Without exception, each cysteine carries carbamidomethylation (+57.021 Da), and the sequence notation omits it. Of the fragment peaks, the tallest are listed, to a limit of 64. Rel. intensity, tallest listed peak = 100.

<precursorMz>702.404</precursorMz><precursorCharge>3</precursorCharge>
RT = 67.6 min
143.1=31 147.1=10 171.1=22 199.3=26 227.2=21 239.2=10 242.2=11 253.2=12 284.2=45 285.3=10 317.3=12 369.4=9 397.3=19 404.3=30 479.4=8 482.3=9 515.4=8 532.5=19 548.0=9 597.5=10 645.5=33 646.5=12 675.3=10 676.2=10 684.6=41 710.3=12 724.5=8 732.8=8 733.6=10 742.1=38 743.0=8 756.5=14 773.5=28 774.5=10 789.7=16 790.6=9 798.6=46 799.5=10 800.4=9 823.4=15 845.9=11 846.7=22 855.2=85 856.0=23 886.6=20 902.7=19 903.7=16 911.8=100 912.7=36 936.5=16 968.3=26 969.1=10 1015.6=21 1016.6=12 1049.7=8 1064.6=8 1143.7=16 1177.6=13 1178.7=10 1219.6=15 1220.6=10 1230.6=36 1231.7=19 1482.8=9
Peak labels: 147.1 (y1), 317.3 (y3), 404.3 (y4), 532.5 (y5), 645.5 (y6), 773.5 (y7), 886.6 (y8), 1015.6 (y9), 1143.7 (y10), 1230.6 (y11), 684.6 (y12++), 1482.8 (y13), 742.1 (y13++), 798.6 (y14++), 855.2 (y15++), 911.8 (y16++), 968.3 (y17++), 171.1 (b2), 284.2 (b3), 397.3 (b4), 1219.6 (b11), 242.2 (y2-H2O), 515.4 (y5-NH3), 756.5 (y7-NH3), 902.7 (y16-H2O++), 143.1 (a2), 369.4 (a4), 646.5 (y6 M+1), 774.5 (y7 M+1), 1016.6 (y9 M+1), 1220.6 (b11 M+1), 1231.7 (y11 M+1)
Candidates, best first:
#1 GLILLIDHSQELQLQSGLK (99%)
Modifications: none; Calculated mass: 2104.1892 Da; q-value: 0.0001

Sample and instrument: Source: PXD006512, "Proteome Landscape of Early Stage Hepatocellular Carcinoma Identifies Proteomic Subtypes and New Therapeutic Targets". Source species: Homo sapiens. The protease here was trypsin. Setup: Orbitrap Fusion, HCD. MS2 resolution: low (0.5 m/z tolerance).